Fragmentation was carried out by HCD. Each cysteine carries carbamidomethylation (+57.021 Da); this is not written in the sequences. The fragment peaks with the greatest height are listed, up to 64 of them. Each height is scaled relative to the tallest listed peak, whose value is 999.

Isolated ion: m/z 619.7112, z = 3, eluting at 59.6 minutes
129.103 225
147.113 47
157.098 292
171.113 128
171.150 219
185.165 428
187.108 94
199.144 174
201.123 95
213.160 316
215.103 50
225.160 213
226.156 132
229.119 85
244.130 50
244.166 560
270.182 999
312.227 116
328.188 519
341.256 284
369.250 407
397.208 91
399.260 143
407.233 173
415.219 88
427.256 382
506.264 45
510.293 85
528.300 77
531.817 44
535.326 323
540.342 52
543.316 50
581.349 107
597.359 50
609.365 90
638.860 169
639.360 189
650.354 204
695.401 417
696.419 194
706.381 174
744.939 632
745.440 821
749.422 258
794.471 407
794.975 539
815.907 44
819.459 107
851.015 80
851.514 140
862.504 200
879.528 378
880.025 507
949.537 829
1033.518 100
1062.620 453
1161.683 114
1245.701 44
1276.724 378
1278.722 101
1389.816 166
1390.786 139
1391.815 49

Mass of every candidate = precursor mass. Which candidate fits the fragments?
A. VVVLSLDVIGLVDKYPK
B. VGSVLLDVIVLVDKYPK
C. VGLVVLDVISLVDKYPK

The answer is VGLVVLDVISLVDKYPK, option C.

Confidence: 0.99
Peak identities:
a2	129.10
y1	147.11
b2	157.10
internal-GL	171.11
internal-VV-CO	171.15
internal-LV-CO	185.17
internal-DV-CO	187.11
internal-VV	199.14
internal-IS	201.12
internal-LV	213.16
internal-DV	215.10
y2-H2O	226.16
internal-LD	229.12
internal-DK	244.13
y2	244.17
b3	270.18
internal-LVV	312.23
internal-VLD	328.19
a4	341.26
b4	369.25
y3	407.23
internal-DVIS	415.22
internal-VVLD	427.26
internal-VDKY	506.26
y9(2+)	531.82
y4	535.33
y10(2+)	581.35
y11(2+)	638.86
y11(2+)+i	639.36
y5	650.35
y12(2+)	695.40
y13(2+)	744.94
y13(2+)+i	745.44
y6	749.42
y14(2+)	794.47
y14(2+)+i	794.98
y15(2+)	851.02
y15(2+)+i	851.51
y7	862.50
y16(2+)	879.53
y16(2+)+i	880.03
y8	949.54
y9	1062.62
y10	1161.68
y11	1276.72
y12	1389.82